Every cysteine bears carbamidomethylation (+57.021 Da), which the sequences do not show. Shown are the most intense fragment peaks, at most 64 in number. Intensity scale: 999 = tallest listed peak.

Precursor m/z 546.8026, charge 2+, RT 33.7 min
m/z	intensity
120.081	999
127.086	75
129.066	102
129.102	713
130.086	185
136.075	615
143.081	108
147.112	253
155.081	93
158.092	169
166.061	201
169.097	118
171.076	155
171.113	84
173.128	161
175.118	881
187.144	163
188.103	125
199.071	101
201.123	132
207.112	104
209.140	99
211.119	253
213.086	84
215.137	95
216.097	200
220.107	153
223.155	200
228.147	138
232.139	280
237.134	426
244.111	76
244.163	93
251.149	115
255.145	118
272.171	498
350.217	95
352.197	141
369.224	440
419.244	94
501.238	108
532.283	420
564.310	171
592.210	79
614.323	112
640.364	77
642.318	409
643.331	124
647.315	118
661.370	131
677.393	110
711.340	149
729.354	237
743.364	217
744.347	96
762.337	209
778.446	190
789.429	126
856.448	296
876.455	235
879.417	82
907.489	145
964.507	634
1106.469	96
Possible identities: {"KGETIFIER": "very high"}
Mods: none
Molecular formula: C49H81N13O15
Cleavages seen: 6 of 8
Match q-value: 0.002
Observed mass: 1091.591 Da
Order not shown by the fragments: F6-E8
Ions assigned:
- 175.12: y1
- 564.31: y4
- 677.39: y5
- 778.45: y6
- 907.49: y7
- 964.51: y8
- 158.09: y1-17
- 169.10: b2-17
- 120.08: imm(F)

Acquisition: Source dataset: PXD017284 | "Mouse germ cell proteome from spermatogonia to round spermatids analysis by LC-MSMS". This sample is of Mus musculus origin. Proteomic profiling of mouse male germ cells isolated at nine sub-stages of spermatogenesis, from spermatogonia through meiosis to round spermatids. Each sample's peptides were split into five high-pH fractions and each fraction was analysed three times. Sample conditions: material: male germ cells; fraction: fraction 1. The protein sample was treated with trypsin for digestion. Peptides were fragmented with HCD and the spectra were recorded on Q Exactive HF.